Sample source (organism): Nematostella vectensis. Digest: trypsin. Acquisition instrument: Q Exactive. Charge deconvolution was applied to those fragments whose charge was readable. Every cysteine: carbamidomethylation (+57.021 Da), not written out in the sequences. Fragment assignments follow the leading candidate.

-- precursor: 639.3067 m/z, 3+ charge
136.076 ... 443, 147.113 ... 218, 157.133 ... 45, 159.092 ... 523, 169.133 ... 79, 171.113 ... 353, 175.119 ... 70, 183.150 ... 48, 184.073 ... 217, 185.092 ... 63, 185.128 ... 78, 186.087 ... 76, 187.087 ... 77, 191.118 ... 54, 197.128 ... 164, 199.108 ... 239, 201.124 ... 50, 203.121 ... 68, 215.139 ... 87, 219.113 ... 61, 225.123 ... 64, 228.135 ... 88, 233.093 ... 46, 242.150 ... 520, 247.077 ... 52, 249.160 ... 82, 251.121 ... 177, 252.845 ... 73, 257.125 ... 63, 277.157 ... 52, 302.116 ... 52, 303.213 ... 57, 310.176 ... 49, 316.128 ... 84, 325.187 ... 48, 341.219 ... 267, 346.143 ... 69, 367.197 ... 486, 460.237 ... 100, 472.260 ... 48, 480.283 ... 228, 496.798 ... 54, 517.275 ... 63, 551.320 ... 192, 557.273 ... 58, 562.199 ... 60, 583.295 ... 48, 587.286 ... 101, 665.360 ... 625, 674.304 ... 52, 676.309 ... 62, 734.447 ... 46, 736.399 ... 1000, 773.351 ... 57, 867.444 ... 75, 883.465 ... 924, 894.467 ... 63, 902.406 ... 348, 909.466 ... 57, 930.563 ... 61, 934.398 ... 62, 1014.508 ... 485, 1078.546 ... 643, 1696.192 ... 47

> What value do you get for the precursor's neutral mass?
That works out to 1914.898 Da: (m/z − 1.00728) × 3.

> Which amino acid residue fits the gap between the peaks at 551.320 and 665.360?
With a residue mass of 114.043, asparagine (N) matches the gap of 114.040.

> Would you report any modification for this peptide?
None.

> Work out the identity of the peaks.
immonium Y = 136.076 | y1 = 147.113 | AL-CO internal = 157.133 | immonium W = 159.092 | LG internal = 171.113 | AL internal = 185.128 | AN internal = 186.087 | FA-CO internal = 191.118 | FA internal = 219.113 | b2-NH3 = 225.123 | QV internal = 228.135 | b2 = 242.150 | MD internal = 247.077 | ANA internal = 257.125 | DW internal = 302.116 | y2 = 310.176 | WE internal = 316.128 | b3 = 341.219 | VMD internal = 346.143 | y3 = 367.197 | b4 = 472.260 | y4 = 480.283 | y5 = 551.320 | MDWE internal = 562.199 | b5 = 587.286 | y6 = 665.360 | y7 = 736.399 | y8 = 883.465 | b7 = 902.406 | y9 = 1014.508

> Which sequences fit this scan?
LQVMDWEMFANALGYK - very strong